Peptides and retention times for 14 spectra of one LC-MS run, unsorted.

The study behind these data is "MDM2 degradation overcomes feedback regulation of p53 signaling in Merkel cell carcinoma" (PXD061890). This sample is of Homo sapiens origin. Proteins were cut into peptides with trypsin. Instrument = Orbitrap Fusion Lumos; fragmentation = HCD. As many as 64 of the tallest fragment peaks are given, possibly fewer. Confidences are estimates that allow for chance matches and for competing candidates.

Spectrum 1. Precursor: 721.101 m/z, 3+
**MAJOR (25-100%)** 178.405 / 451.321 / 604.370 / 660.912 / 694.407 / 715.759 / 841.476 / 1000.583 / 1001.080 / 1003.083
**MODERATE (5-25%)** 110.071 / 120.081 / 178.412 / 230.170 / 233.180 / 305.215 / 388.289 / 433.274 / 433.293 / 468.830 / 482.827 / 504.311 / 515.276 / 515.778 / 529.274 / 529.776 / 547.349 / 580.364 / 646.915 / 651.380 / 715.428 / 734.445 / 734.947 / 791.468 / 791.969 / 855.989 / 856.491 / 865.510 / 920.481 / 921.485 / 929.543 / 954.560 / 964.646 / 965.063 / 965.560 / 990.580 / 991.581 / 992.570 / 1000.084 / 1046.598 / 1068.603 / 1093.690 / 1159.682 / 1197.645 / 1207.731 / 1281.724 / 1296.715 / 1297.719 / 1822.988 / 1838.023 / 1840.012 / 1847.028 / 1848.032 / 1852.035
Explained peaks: {"y(1)": 451.321, "b(5)^2+": 604.370, "y(3)": 694.407, "y(4)": 841.476, "precursor-17^3+ iso1": 715.759, "b(6)^2+": 660.912, "y(2)": 580.364, "cleaved tag": 305.215, "b(4)^2+": 547.349, "b(1)": 433.274, "precursor-17^3+": 715.428, "y(6)": 1068.603, "b(2)^2+": 433.293, "b(9)^2+ iso1": 856.491, "b(7)^2+ iso1": 734.947, "b(8)^2+ iso1": 791.969, "b(7)^2+": 734.445, "y(5)": 954.560, "y(7)": 1197.645, "b(3)^2+": 482.827, "b(9)^2+": 855.989, "y(8) iso1": 1297.719, "y(8)": 1296.715, "b(8)^2+": 791.468, "b(5)": 1207.731, "immonium F": 120.081, "b(4)": 1093.690, "b(3)": 964.646}
Best candidate: [TMTpro]-QK[TMTpro]VENLFNEK[TMTpro], probability 99%
Elution time: 45.2 minutes

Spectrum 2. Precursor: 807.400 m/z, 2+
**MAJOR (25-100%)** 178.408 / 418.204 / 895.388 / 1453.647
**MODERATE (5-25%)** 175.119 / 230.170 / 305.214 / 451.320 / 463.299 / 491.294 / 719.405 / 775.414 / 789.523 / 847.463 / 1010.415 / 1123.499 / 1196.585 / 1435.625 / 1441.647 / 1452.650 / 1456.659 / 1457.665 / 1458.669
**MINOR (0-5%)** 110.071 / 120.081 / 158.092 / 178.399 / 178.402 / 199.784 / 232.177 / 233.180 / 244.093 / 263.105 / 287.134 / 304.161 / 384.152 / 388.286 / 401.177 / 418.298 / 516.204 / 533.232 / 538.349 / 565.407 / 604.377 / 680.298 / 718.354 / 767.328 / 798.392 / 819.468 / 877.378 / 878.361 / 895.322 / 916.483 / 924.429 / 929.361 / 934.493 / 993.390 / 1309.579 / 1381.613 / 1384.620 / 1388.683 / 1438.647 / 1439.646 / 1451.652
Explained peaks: {"y(8)": 895.388, "y(3)": 418.204, "b(3)": 719.405, "b(1)": 491.294, "y(1)": 175.119, "y(10)": 1123.499, "cleaved tag": 305.214, "y(9)": 1010.415, "a(1)": 463.299, "b(5)": 847.463, "b(8)": 1196.585, "b(6)": 934.493, "y(3)-17": 401.177, "b(2)": 604.377, "immonium F": 120.081, "y(8)-17": 878.361, "precursor-18^2+": 798.392, "y(6)": 767.328, "y(5)": 680.298, "y(8)-18": 877.378, "b(6)-18": 916.483, "y(4)": 533.232, "y(2)": 304.161, "y(1)-17": 158.092, "y(2)-17": 287.134, "int(NE)": 244.093, "a(5)": 819.468, "y(9)-17": 993.390, "y(4)-17": 516.204}
Best candidate: [TMTpro]-WLDGASFDNER, probability 99%
Elution time: 44.6 minutes

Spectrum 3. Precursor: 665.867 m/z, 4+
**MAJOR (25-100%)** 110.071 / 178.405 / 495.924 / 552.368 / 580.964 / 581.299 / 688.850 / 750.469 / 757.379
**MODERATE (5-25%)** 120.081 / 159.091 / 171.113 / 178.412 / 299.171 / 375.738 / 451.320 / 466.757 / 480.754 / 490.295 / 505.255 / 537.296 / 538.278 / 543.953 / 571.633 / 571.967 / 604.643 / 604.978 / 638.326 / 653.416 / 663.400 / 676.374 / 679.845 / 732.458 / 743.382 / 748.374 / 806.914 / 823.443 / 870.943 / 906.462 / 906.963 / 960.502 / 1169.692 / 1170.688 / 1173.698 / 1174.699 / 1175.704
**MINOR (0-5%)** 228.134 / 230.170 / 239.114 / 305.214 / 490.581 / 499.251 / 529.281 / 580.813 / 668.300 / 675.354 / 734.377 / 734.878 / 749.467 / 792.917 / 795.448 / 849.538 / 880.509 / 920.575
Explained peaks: {"y(4)": 750.469, "b(12)^3+ iso1": 581.299, "b(12)^3+": 580.964, "immonium H": 110.071, "b(9)^2+": 688.850, "b(10)^2+": 757.379, "y(2)": 552.368, "b(10)^3+": 505.255, "y(1)": 451.320, "b(8)^2+": 638.326, "b(5)^2+": 480.754, "b(4)": 823.443, "y(3)": 653.416, "b(13)^3+ iso1": 604.978, "b(9)-18^2+": 679.845, "b(3)": 676.374, "y(4)^2+": 375.738, "b(13)^3+": 604.643, "b(10)-18^2+": 748.374, "b(11)^2+": 806.914, "b(11)^3+": 538.278, "b(12)^2+": 870.943, "b(6)^2+": 537.296, "b(2)": 490.295, "b(13)^2+ iso1": 906.963, "immonium F": 120.081, "int(VQA)": 299.171, "int(AV)": 171.113, "y(4)-18": 732.458, "b(13)^2+": 906.462, "immonium W": 159.091, "b(5)": 960.502, "y(5)": 849.538, "cleaved tag": 305.214, "int(TH)": 239.114, "a(4)": 795.448, "b(7)^2+": 580.813, "y(6)": 920.575, "int(VQ)": 228.134}
Best candidate: [TMTpro]-GQWFHISDTHVQAVPTTK[TMTpro], probability 99%
Elution time: 48.3 minutes

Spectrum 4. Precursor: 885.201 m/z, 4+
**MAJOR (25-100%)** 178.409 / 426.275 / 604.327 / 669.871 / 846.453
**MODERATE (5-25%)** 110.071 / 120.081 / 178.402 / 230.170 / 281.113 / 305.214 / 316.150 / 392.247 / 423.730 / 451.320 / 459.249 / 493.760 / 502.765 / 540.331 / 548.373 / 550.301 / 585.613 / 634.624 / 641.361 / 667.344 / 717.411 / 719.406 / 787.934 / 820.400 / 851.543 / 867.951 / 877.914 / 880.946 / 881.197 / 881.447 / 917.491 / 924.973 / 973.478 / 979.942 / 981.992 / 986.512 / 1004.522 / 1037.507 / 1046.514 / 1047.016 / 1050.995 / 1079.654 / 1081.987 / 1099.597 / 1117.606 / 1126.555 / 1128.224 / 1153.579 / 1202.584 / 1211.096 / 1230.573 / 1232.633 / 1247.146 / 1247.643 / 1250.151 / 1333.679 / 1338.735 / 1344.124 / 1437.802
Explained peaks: {"y(4)^2+": 426.275, "b(3)": 604.327, "y(9)^2+": 669.871, "b(5)": 846.453, "y(4)": 851.543, "b(1)": 392.247, "b(4)": 717.411, "b(6)": 917.491, "y(10)^2+": 719.406, "y(15)^2+ iso1": 1047.016, "immonium F": 120.081, "b(7)": 1004.522, "y(2)": 548.373, "y(14)^2+": 981.992, "precursor-17^4+ iso1": 881.197, "b(7)-18": 986.512, "y(9)": 1338.735, "y(11)^2+": 787.934, "y(6)^2+": 540.331, "b(9)": 1232.633, "y(15)^2+": 1046.514, "precursor-17^4+ iso2": 881.447, "y(12)^2+": 867.951, "y(18)^2+": 1211.096, "y(17)^2+": 1153.579, "y(15)-18^2+": 1037.507, "cleaved tag": 305.214, "y(1)": 451.320, "y(10)": 1437.802, "b(10)": 1333.679, "y(13)^2+": 924.973, "y(8)^2+": 641.361, "immonium H": 110.071, "precursor-17^4+": 880.946, "b(16)^2+": 1050.995, "b(8)": 1117.606, "y(14)-17^2+": 973.478, "y(18)-17^2+": 1202.584, "int(SLD)": 316.150, "b(8)-18": 1099.597, "y(6)": 1079.654, "b(22)^2+": 1344.124}
Best candidate: [TMTpro]-SPDLEASLDTLENNC[Carbamidomethyl]HVGSDIDFRPK[TMTpro], probability 99%
Elution time: 68.9 minutes

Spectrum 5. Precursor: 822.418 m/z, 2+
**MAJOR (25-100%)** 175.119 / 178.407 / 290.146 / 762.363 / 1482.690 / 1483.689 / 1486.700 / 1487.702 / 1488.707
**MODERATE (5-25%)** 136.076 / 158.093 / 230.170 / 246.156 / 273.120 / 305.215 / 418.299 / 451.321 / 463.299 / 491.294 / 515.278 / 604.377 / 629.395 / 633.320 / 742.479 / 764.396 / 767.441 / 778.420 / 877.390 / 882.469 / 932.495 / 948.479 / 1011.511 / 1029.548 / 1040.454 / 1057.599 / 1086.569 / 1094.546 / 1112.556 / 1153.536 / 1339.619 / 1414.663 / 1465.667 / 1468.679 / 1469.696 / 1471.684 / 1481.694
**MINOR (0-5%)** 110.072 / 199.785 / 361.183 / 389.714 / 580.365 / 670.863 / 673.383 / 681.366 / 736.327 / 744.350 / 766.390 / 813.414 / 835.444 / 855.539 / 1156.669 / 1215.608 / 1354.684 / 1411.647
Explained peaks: {"y(1)": 175.119, "y(6)": 762.363, "y(2)": 290.146, "y(9)": 1153.536, "b(1)": 491.294, "b(4)": 882.469, "y(5)": 633.320, "cleaved tag": 305.215, "b(2)": 604.377, "a(1)": 463.299, "y(8)": 1040.454, "b(5)": 1011.511, "b(6)": 1112.556, "b(3)": 767.441, "y(1)-17": 158.093, "b(6)-18": 1094.546, "immonium Y": 136.076, "y(7)": 877.390, "y(2)-17": 273.120, "b(8)": 1354.684, "y(6)-18": 744.350, "precursor-18^2+": 813.414}
Best candidate: [TMTpro]-WLYDETLEDR, probability 99%
Elution time: 50.1 minutes

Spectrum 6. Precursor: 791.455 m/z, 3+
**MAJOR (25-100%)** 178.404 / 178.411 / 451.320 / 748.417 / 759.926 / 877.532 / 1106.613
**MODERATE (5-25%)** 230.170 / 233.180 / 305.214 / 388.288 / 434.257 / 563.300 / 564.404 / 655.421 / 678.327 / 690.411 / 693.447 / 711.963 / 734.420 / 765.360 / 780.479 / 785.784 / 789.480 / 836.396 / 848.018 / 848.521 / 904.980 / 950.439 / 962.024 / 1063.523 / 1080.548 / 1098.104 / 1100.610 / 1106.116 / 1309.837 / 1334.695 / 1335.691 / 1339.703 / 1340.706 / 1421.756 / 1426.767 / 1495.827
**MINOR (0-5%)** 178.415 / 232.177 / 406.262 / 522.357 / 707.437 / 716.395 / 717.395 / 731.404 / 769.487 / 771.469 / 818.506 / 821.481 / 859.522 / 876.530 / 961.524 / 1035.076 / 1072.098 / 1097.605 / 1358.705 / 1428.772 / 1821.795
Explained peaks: {"y(5)": 877.532, "b(8)^2+": 748.417, "y(1)": 451.320, "b(3)": 678.327, "b(6)": 950.439, "cleaved tag": 305.214, "y(2)": 564.404, "b(1)": 434.257, "b(7)": 1063.523, "y(6)^2+": 655.421, "b(5)": 836.396, "b(12)^2+ iso1": 962.024, "y(10)^2+ iso1": 848.521, "y(4)": 780.479, "b(8)": 1495.827, "precursor-17^3+": 785.784, "b(11)^2+": 904.980, "y(3)": 693.447, "b(4)": 765.360, "y(6)": 1309.837, "b(2)": 563.300, "y(7)^2+": 711.963, "y(10)^2+": 848.018, "y(5)-18": 859.522, "b(12)^2+": 961.524, "a(1)": 406.262}
Best candidate: [TMTpro]-EEDSANLK[TMTpro]PSELK[TMTpro], probability 99%
Elution time: 32.0 minutes

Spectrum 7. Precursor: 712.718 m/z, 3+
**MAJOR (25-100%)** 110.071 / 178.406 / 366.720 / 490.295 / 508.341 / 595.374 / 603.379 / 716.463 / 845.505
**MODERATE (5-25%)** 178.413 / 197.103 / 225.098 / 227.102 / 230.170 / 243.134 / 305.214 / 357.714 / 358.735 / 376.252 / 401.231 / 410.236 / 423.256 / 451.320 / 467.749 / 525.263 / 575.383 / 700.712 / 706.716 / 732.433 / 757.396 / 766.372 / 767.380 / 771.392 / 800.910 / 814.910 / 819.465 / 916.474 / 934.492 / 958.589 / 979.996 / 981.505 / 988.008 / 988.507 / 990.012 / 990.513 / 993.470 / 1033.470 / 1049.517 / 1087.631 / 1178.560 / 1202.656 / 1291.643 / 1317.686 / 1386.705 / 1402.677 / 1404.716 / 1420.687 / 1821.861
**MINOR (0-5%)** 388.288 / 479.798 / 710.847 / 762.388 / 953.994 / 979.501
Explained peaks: {"y(3)": 595.374, "b(3)": 603.379, "b(5)": 845.505, "y(2)": 508.341, "b(4)": 716.463, "immonium H": 110.071, "y(4)^2+": 366.720, "b(2)": 490.295, "precursor-18^3+": 706.716, "b(9)": 1317.686, "y(1)": 451.320, "int(SH)": 225.098, "y(4)": 732.433, "b(6)": 958.589, "b(10)": 1404.716, "y(7)": 1049.517, "y(5)^2+": 410.236, "b(1)": 376.252, "b(8)": 1202.656, "y(8)": 1178.560, "y(4)-18^2+": 357.714, "b(7)": 1087.631, "y(5)": 819.465, "y(9)": 1291.643, "y(10)": 1420.687, "a(3)": 575.383, "y(6)^2+": 467.749, "cleaved tag": 305.214, "y(6)": 934.492, "y(7)^2+": 525.263, "b(10)-18": 1386.705, "y(5)-18^2+": 401.231, "b(12)^2+": 814.910, "b(11)^2+": 771.392, "y(10)-18": 1402.677, "int(IE)": 243.134, "y(6)-18": 916.474, "int(SH-28)": 197.103, "y(10)^2+": 710.847, "b(11)-18^2+": 762.388}
Best candidate: [TMTpro]-ANLIELEDDSHSGK[TMTpro], probability 99%
Elution time: 38.5 minutes

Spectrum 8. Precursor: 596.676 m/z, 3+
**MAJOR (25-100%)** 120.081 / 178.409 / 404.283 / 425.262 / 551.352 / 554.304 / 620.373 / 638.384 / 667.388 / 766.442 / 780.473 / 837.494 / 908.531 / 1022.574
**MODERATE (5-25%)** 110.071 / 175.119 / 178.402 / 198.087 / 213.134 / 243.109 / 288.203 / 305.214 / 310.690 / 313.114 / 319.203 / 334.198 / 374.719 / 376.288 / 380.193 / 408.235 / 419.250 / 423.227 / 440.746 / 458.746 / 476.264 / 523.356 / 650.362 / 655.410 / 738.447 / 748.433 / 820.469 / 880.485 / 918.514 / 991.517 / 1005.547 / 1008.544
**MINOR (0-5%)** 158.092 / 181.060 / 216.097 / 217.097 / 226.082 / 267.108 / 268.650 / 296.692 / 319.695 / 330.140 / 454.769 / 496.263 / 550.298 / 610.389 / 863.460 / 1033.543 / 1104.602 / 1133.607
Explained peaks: {"y(7)": 837.494, "b(1)": 404.283, "b(2)": 551.352, "y(5)": 667.388, "y(4)": 554.304, "b(3)": 638.384, "b(4)": 766.442, "y(8)": 908.531, "y(3)": 425.262, "y(9)": 1022.574, "immonium F": 120.081, "y(6)": 780.473, "b(3)-18": 620.373, "y(1)": 175.119, "b(7)": 1008.544, "b(7)-17": 991.517, "b(5)": 880.485, "y(2)": 288.203, "a(1)": 376.288, "y(9)-17": 1005.547, "y(7)-17": 820.469, "y(3)-17": 408.235, "y(7)^2+": 419.250, "a(4)": 738.447, "b(4)-18": 748.433, "int(LEH)": 380.193, "y(5)^2+": 334.198, "immonium H": 110.071, "int(QN)": 243.109, "a(2)": 523.356, "int(SQ-18)": 198.087, "cleaved tag": 305.214, "y(3)^2+": 213.134, "y(5)-17": 650.362, "y(1)-17": 158.092, "y(10)-17": 1133.607, "b(5)-17": 863.460, "int(SQ)": 216.097, "y(8)^2+": 454.769, "y(4)-18^2+": 268.650, "a(3)": 610.389, "int(SQN)": 330.140, "int(EH)": 267.108, "b(8)-17": 1104.602}
Best candidate: [TMTpro]-VFSQNAGLLEHLR, probability 99%
Elution time: 54.2 minutes

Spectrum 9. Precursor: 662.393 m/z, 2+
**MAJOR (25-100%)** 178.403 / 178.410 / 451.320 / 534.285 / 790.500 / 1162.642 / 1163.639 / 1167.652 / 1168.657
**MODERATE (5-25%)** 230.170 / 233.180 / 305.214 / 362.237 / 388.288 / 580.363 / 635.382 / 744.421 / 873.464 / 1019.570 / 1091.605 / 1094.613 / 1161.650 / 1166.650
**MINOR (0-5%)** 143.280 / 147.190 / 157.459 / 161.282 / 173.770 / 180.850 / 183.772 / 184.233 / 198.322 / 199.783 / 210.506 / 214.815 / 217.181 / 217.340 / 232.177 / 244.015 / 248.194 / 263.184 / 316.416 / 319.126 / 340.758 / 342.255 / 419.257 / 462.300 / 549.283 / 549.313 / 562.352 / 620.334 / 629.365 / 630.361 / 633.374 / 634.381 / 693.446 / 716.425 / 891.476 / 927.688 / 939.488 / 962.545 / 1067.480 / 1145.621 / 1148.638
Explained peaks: {"b(3)": 534.285, "y(4)": 790.500, "y(1)": 451.320, "b(6)": 873.464, "y(2)": 580.363, "b(5)": 744.421, "cleaved tag": 305.214, "b(1)": 362.237, "b(2)": 419.257, "y(3)": 693.446, "y(6)": 962.545, "a(5)": 716.425, "y(2)-18": 562.352}
Best candidate: [TMTpro]-GGDPLEK[TMTpro], probability 99%
Elution time: 20.3 minutes

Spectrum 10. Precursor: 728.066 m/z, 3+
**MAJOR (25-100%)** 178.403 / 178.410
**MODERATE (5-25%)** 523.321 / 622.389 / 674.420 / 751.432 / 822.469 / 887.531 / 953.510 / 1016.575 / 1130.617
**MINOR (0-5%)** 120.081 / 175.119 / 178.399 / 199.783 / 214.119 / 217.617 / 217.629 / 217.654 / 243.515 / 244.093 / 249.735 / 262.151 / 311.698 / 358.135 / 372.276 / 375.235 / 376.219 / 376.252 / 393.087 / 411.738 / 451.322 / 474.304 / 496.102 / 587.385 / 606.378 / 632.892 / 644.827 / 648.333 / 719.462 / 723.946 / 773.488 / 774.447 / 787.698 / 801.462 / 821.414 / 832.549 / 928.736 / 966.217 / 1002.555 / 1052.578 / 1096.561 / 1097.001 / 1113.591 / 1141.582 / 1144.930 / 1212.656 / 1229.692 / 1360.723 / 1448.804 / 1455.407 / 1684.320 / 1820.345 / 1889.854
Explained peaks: {"b(5)": 822.469, "b(4)": 751.432, "y(10)": 1130.617, "y(6)": 674.420, "b(6)": 953.510, "b(3)": 622.389, "y(8)": 887.531, "b(2)": 523.321, "y(9)": 1016.575, "y(11)": 1229.692, "y(7)": 773.488, "y(2)": 262.151, "y(4)": 474.304, "y(10)-17": 1113.591, "y(1)": 175.119, "y(11)-17": 1212.656, "immonium F": 120.081, "y(3)": 375.235, "y(5)": 587.385, "b(1)": 376.252, "b(7)": 1052.578, "int(NEN)": 358.135, "y(12)": 1360.723}
Best candidate: [TMTpro]-AFVEAMVNENVSLVISR, probability 99%
Elution time: 85.9 minutes

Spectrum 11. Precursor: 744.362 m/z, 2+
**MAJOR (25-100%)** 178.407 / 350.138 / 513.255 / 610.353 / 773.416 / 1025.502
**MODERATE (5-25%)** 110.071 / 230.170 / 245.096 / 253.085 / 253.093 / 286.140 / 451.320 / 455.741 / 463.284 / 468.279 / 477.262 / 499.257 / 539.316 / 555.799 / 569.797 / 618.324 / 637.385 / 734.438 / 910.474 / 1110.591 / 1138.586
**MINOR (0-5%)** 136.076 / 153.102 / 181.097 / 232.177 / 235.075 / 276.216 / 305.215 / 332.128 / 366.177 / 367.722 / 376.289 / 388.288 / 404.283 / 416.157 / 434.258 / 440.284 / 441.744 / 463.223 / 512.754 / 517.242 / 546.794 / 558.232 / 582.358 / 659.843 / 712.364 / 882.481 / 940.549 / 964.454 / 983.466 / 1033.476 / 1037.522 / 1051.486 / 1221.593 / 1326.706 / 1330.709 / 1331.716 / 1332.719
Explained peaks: {"b(6)^2+": 513.255, "y(3)": 350.138, "b(6)": 1025.502, "b(4)": 773.416, "b(3)": 610.353, "int(PM[Oxidation])": 245.096, "y(3)-64": 286.140, "b(7)^2+": 569.797, "immonium H": 110.071, "b(5)^2+": 455.741, "b(2)": 539.316, "b(7)": 1138.586, "int(HD)": 253.093, "y(2)": 253.085, "b(1)": 468.279, "b(5)": 910.474, "a(7)": 1110.591, "b(8)^2+": 618.324, "cleaved tag": 305.215, "int(YHD)": 416.157, "y(3)-18": 332.128, "a(5)": 882.481, "immonium Y": 136.076, "int(HDL)": 366.177, "precursor-64^2+": 712.364, "y(2)-18": 235.075, "y(4)": 463.223, "a(1)": 440.284, "a(3)": 582.358}
Best candidate: [TMTpro]-YAAYHDLPM[Oxidation]S, probability 99%
Elution time: 20.7 minutes

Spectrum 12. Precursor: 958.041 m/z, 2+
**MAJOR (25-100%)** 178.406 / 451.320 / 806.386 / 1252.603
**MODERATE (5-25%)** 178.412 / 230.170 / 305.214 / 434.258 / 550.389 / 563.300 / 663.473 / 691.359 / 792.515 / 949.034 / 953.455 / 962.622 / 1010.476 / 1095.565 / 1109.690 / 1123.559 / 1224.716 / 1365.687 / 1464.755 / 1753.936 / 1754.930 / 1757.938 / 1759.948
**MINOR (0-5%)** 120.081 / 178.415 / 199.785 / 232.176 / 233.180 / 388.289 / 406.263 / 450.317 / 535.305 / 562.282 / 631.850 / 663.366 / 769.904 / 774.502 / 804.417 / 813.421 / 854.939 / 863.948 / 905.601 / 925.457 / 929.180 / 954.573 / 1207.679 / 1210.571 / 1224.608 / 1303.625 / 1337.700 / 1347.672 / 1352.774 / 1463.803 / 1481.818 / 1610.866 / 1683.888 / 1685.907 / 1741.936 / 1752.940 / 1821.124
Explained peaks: {"y(1)": 451.320, "b(4)": 806.386, "b(8)": 1252.603, "b(6)": 1010.476, "b(7)": 1123.559, "y(2)": 550.389, "y(4)": 792.515, "b(9)": 1365.687, "b(10)": 1464.755, "y(7)": 1109.690, "b(5)": 953.455, "y(3)": 663.473, "b(1)": 434.258, "b(2)": 563.300, "y(6)": 962.622, "a(7)": 1095.565, "cleaved tag": 305.214, "precursor-18^2+": 949.034, "b(3)": 691.359, "y(8)": 1224.716, "y(9)": 1352.774, "a(1)": 406.263, "y(10)": 1481.818, "y(5)": 905.601, "a(5)": 925.457, "y(4)-18": 774.502, "a(9)": 1337.700, "y(10)-18": 1463.803, "a(8)": 1224.608, "b(9)-18": 1347.672, "a(3)": 663.366, "immonium F": 120.081, "a(2)": 535.305}
Best candidate: [TMTpro]-EEQDFGIEIVK[TMTpro], probability 99%
Elution time: 59.5 minutes

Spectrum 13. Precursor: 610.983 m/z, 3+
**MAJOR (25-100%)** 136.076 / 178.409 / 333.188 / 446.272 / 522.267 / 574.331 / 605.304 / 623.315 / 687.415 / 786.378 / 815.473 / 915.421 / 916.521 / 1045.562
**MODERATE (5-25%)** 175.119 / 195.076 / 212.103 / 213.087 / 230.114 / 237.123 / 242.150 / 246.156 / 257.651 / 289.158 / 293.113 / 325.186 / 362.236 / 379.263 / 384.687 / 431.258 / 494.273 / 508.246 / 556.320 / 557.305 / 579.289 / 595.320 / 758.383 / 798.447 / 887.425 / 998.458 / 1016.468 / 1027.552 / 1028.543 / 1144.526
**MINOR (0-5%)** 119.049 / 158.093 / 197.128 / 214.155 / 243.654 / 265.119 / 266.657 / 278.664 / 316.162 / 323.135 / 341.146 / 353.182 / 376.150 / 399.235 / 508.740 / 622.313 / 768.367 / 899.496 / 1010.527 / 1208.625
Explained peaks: {"b(3)": 623.315, "immonium Y": 136.076, "y(6)": 687.415, "y(5)": 574.331, "y(8)": 916.521, "b(4)": 786.378, "b(5)": 915.421, "y(4)": 446.272, "b(2)": 522.267, "y(9)": 1045.562, "precursor-17^3+": 605.304, "y(7)": 815.473, "y(3)": 333.188, "a(3)": 595.320, "y(1)": 175.119, "a(4)": 758.383, "y(7)-17": 798.447, "b(1)": 362.236, "int(TQ)": 230.114, "y(9)-18": 1027.552, "y(2)": 246.156, "b(6)": 1016.468, "y(5)-17": 557.305, "int(YE)": 293.113, "int(QL)": 242.150, "b(7)": 1144.526, "y(9)-17": 1028.543, "b(6)-18": 998.458, "a(2)": 494.273, "y(5)-18": 556.320, "int(TY-28)": 237.123, "a(5)": 887.425, "int(TQ-18)": 212.103, "y(7)-18^2+": 399.235, "b(4)-18": 768.367, "y(1)-17": 158.093, "y(10)": 1208.625, "y(5)-18^2+": 278.664, "int(QL-28)": 214.155, "int(TY)": 265.119, "y(3)-17": 316.162, "y(8)-17": 899.496}
Best candidate: [TMTpro]-GC[Carbamidomethyl]TYETQLQLSAR, probability 99%
Elution time: 27.0 minutes

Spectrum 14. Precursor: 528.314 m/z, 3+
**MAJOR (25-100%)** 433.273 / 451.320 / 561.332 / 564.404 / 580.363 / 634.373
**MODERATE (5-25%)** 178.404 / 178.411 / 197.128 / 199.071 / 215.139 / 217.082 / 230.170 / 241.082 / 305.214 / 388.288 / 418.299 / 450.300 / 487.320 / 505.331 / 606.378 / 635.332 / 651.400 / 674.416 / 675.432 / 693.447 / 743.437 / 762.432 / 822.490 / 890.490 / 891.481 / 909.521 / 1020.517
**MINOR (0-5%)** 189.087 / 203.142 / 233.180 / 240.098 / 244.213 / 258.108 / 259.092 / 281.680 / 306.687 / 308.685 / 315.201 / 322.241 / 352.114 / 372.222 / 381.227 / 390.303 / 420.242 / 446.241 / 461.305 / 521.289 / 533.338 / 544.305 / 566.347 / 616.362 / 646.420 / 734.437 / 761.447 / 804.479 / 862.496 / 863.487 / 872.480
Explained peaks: {"y(1)": 451.320, "b(2)": 561.332, "b(1)": 433.273, "y(2)": 580.363, "y(3)": 693.447, "cleaved tag": 305.214, "b(5)": 890.490, "b(3)": 674.416, "y(4)": 822.490, "int(SE-18)": 199.071, "int(SE)": 217.082, "b(4)-18": 743.437, "y(3)-18": 675.432, "y(5)": 909.521, "b(4)": 761.447, "int(SE-28)": 189.087, "a(2)": 533.338, "b(5)-18": 872.480, "a(3)": 646.420, "y(4)-18": 804.479, "b(2)-17": 544.305, "a(5)": 862.496, "y(2)-18^2+": 281.680}
Best candidate: [TMTpro]-QQISELEK[TMTpro], probability 99%
Elution time: 27.1 minutes